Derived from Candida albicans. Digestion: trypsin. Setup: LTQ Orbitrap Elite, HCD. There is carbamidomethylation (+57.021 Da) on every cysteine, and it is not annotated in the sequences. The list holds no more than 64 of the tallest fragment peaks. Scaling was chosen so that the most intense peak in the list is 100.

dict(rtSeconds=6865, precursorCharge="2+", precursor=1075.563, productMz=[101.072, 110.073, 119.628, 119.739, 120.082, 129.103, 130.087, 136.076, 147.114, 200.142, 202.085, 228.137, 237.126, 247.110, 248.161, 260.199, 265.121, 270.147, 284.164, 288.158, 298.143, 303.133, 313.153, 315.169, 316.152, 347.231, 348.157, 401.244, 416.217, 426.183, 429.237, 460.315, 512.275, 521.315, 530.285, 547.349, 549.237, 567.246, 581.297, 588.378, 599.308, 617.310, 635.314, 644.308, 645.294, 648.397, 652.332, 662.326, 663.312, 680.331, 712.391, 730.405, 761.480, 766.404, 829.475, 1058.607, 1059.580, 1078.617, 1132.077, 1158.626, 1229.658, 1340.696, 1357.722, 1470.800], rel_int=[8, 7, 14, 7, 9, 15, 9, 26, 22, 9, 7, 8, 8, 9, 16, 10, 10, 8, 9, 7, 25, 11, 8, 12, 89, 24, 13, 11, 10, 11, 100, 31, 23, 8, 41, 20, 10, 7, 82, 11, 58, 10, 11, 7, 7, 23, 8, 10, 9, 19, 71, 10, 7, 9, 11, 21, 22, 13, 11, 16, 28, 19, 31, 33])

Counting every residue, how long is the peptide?
The peptide has 19 residues.

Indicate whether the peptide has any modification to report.
None.

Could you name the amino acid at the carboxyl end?
It is lysine (K).

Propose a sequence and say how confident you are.
YTTSNIIQANDNNLQSLIK
Probability correct: 98%

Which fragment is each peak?
147.114 y1; 260.199 y2; 460.315 y4; 588.378 y5; 1158.626 y10; 1229.658 y11; 1357.722 y12; 1470.800 y13; 265.121 b2; 567.246 b5; 680.331 b6; 129.103 y1-H2O; 130.087 y1-NH3; 1340.696 y12-NH3; 247.110 b2-H2O; 348.157 b3-H2O; 549.237 b5-H2O; 662.326 b6-H2O; 663.312 b6-NH3; 237.126 a2; 652.332 a6; 303.133 int. TSN; 315.169 int. SNI; 416.217 int. TSNI; 101.072 immonium Q; 136.076 immonium Y

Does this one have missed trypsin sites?
No.

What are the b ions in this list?
b2, b5 and b6.

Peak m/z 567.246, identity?
The ion at m/z 567.246 is b5, corresponding to the first 5 residues (YTTSN), charge 1+.